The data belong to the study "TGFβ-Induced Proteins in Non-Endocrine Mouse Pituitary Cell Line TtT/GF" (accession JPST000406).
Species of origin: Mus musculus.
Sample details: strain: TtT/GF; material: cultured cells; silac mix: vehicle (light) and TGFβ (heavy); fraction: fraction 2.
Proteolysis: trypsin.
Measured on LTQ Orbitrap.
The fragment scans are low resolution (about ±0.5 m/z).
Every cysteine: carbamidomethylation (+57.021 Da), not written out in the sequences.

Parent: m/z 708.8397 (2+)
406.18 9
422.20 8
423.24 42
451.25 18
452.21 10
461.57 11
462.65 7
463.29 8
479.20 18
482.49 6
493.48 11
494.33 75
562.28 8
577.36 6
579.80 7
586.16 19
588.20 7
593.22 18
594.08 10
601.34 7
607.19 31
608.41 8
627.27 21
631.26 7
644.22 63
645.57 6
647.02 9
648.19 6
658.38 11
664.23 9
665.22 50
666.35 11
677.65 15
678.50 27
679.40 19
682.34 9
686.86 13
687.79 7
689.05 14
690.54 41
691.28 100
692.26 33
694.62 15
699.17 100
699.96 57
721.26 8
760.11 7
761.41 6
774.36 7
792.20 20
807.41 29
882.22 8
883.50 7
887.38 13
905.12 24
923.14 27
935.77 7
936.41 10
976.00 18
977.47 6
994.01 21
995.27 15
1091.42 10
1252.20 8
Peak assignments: y3 at 423.24, y4 at 494.33, y5 at 607.19, y6 at 678.50, y7 at 807.41, y8 at 936.41, y11^2 at 644.22, y3-NH3 at 406.18, b4-H2O at 463.29, b6-H2O at 721.26, b7-H2O at 792.20, b10-NH3 at 1091.42
Ranking: {"ETSYEEALANQR[Label:13C(6)]": "almost certain, 99%"}
Modified residues: a heavy SILAC label on R12 | Calculated mass: 1415.6624 Da | Explained intensity: 27% | Source protein: Ribosome-binding protein 1 (Rrbp1, Q99PL5) | Location: 35-46 | Order not fixed by the main ion series: T2-Y4, N10-R12